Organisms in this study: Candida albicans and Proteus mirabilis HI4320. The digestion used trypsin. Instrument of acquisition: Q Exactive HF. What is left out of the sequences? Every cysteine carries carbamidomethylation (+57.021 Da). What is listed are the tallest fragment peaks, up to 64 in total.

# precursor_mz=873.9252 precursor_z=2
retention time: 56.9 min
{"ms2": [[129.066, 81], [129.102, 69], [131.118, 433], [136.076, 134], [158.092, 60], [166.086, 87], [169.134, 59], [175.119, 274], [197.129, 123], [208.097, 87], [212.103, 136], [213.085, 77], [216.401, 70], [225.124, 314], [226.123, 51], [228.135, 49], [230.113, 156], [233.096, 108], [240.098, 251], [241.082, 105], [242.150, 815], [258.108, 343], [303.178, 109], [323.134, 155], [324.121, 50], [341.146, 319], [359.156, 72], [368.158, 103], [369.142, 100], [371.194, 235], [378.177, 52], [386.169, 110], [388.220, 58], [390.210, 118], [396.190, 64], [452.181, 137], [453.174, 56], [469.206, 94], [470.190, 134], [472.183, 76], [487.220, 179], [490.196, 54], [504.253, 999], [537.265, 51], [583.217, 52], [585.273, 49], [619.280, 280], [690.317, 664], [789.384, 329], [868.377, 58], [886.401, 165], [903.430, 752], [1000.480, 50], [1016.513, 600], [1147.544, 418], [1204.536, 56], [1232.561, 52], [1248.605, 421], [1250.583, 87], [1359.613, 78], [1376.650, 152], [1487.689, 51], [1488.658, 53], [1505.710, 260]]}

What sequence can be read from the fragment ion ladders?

Given a precursor m/z of 873.9252 and a charge of 2+, the neutral mass equals 1745.836 Da.

y ions, from the C-terminus, starting at water plus a proton (19.018):
y1 175.119: +156.101 = R
y? 303.178: +128.059 = a gap that could be Q, or A + G
y? 390.210: +87.032 = S
y? 504.253: +114.043 = N
y? 619.280: +115.027 = D
y? 690.317: +71.037 = A
y? 789.384: +99.067 = V
y? 903.430: +114.046 = N
y? 1016.513: +113.083 = L/I
y? 1147.544: +131.031 = M
y? 1248.605: +101.061 = T
y? 1376.650: +128.045 = Q
y? 1505.710: +129.060 = E
Intact peptide (MH+) less the final y ion: 241.13 = a gap that could be L/I + Q

b series, N-terminal end first, starting from the mass of a proton (1.007):
b2 242.150: +241.143 = a gap that could be L/I + Q
b3 371.194: +129.044 = E

Sequence with mass gaps: <241.143>EQTMLNVADNS<128.059>R. L stands for leucine or isoleucine, which have the same mass.

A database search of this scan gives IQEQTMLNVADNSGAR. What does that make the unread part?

IQ weighs 241.143, for the gap of 241.143.
GA weighs 128.059, for the gap of 128.059.
The peptide's calculated mass is 1745.837 Da.

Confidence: 99%
Fragment annotation: [(175.119, "y(1)"), (303.178, "y(3)"), (390.210, "y(4)"), (504.253, "y(5)"), (619.280, "y(6)"), (690.317, "y(7)"), (789.384, "y(8)"), (903.430, "y(9)"), (1016.513, "y(10)"), (1147.544, "y(11)"), (1248.605, "y(12)"), (1376.650, "y(13)"), (1505.710, "y(14)"), (242.150, "b(2)"), (371.194, "b(3)"), (158.092, "y(1)-NH3"), (886.401, "y(9)-NH3"), (1487.689, "y(14)-H2O"), (225.124, "b(2)-NH3"), (129.066, "GA internal"), (212.103, "QT-H2O internal"), (228.135, "LN internal"), (230.113, "QT internal"), (233.096, "TM internal"), (240.098, "QE-H2O internal"), (258.108, "QE internal"), (341.146, "EQT-H2O internal"), (359.156, "EQT internal"), (368.158, "QEQ-H2O internal"), (386.169, "QEQ internal"), (490.196, "EQTM internal")]